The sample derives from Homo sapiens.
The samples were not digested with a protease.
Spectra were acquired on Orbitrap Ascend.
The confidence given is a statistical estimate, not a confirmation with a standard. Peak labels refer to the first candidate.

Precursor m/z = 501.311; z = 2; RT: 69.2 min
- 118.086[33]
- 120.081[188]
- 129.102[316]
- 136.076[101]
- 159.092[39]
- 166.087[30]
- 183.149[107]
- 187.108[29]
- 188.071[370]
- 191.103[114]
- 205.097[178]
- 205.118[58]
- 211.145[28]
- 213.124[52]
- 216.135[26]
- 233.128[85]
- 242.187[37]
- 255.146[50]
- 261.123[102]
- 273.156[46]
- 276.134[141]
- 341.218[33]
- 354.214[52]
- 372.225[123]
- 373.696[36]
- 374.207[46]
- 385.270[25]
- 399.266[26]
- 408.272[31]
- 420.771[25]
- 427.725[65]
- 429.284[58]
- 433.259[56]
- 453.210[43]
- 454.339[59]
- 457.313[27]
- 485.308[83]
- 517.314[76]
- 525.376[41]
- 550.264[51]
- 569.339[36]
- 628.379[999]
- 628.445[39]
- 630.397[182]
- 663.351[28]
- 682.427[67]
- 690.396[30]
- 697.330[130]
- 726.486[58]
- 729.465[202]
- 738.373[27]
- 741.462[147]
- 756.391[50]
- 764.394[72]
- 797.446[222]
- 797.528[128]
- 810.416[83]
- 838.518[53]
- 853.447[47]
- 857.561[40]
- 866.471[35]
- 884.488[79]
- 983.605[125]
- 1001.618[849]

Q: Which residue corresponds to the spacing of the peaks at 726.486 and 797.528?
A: For a gap of 71.042, the match is alanine (A), with residue mass 71.037.

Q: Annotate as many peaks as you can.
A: 205.10 y1 +W, 276.13 y2 +A, 517.31 y4 +KI, 630.40 y5 +I, 729.47 y6 +V, 857.56 y7 +K, 429.28 y7^2+, 273.16 b3 +GSK, 372.23 b4 +V, 485.31 b5 +I, 726.49 b7 +KI, 797.53 b8 +A, 399.27 b8^2+, 420.77 y7-NH3^2+, 255.15 b3-H2O, 354.21 b4-H2O, 457.31 a5, 1001.62 precursor, 454.34 internal-VIKI, 159.09 imm W

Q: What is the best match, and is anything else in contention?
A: GSKVIKIAW
ID confidence: 99%
Runners-up: none close

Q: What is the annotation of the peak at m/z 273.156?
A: The annotation at m/z 273.156 is b3, which stands for the first 3 residues (GSK), charge 1+.

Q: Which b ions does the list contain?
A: b3, b4, b5, b7 and b8.

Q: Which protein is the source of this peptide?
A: SR-related and CTD-associated factor 8 (SCAF8, Q9UPN6), residues 540 to 548.